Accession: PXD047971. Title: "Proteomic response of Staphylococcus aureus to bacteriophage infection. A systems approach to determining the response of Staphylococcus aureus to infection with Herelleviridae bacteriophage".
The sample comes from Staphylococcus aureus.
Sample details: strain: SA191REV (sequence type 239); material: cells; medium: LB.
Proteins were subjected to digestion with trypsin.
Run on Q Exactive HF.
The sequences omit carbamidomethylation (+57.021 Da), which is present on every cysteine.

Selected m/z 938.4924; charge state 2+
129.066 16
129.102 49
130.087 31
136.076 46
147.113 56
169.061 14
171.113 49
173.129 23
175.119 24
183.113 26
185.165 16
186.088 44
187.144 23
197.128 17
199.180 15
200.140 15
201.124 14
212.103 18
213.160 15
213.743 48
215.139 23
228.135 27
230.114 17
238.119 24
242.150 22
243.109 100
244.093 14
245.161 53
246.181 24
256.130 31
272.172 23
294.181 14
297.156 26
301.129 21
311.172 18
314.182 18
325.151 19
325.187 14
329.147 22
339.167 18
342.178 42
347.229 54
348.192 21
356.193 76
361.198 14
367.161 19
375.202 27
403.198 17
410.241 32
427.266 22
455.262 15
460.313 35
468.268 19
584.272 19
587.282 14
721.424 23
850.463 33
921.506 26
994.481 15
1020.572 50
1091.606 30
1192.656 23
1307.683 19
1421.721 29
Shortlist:
1) IGGQVNDTAGIENFITVK, 0.99
Calculated monoisotopic mass: 1874.9738 Da
Precursor mass error: -1.9 ppm
Backbone bonds with an ion: 14 of 17
Protein match: Alkyl hydroperoxide reductase subunit F (ahpF, P66012)
Position in protein: 238-255
Stretches of unproven order: I1-G2, G10-I11, N13-F14
Peaks accounted for:
129.10,y1-H2O
130.09,y1-NH3
147.11,y1
171.11,b2
200.14,a3
212.10,int(TAG-H2O)
228.14,b3
230.11,int(TAG)
242.15,int(AGI)
243.11,int(GGQ)
246.18,y2
329.15,int(VND)
339.17,b4-NH3
342.18,int(QVN)
347.23,y3
356.19,b4
375.20,int(NFI)
427.27,a5
455.26,b5
460.31,y4
721.42,y6
850.46,y7
1020.57,y9
1091.61,y10
1192.66,y11
1307.68,y12
1421.72,y13